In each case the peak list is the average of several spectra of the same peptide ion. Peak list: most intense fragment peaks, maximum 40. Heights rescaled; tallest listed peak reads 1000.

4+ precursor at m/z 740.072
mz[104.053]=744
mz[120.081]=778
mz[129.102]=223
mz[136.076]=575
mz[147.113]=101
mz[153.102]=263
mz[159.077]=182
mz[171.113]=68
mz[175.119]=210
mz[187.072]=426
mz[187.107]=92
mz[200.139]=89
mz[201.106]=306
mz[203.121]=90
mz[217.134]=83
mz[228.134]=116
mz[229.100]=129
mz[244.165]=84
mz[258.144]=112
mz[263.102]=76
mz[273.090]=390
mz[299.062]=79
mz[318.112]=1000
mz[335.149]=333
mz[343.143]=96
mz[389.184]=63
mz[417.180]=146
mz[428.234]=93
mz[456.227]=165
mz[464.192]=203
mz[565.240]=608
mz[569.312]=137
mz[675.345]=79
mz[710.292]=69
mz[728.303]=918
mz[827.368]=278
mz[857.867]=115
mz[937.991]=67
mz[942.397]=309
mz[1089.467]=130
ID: DAMVPMGGLLC[Carbamidomethyl]MKDDSFFDVYTEC[Carbamidomethyl]R (confidence 0.90)
Modified residues: carbamidomethylation on C11 and carbamidomethylation on C24
Elemental formula: C126H193N31O41S5
Matched intensity: 80%
From protein: Tryptophanase (tnaA, P0A853)
Marked peaks:
ion	m/z
M immonium	104.053
F immonium	120.081
Y immonium	136.076
a2	159.077
internal GL	171.113
y1	175.119
b2	187.072
internal PM-CO	201.106
internal GGL	228.134
internal PM	229.100
internal FD	263.102
b3	318.112
y2	335.149
internal PMGG	343.143
a4	389.184
b4	417.180
internal PMGGL	456.227
y3	464.192
y4	565.240
internal PMGGLL	569.312
y5-H2O	710.292
y5	728.303
y6	827.368
y7	942.397
y8	1089.467

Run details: The sample originates from Escherichia coli. Fragmentation | HCD.